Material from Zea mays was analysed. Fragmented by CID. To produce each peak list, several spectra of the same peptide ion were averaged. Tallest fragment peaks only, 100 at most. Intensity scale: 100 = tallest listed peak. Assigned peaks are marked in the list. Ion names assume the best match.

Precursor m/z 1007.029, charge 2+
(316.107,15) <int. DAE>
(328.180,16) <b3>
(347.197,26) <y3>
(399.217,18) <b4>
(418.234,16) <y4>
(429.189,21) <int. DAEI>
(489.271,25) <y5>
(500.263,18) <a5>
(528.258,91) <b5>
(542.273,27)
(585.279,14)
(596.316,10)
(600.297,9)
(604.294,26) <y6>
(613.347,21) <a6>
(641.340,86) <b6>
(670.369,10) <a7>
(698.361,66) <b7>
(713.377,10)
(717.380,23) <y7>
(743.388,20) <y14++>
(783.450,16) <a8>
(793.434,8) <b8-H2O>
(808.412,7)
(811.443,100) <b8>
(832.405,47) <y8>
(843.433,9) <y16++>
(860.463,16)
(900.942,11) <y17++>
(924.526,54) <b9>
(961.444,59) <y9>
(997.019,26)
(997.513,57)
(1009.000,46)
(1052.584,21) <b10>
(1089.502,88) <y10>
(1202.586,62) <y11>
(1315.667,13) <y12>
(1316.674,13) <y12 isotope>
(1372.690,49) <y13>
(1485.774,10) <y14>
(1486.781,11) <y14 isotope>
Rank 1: LVDAEIGLLQEDLDAATAR (firm, 99%)
Calculated mass: 2012.0426 Da
Matched intensity: 83%
Residues whose order the peaks leave open: L1-V2, T17-R19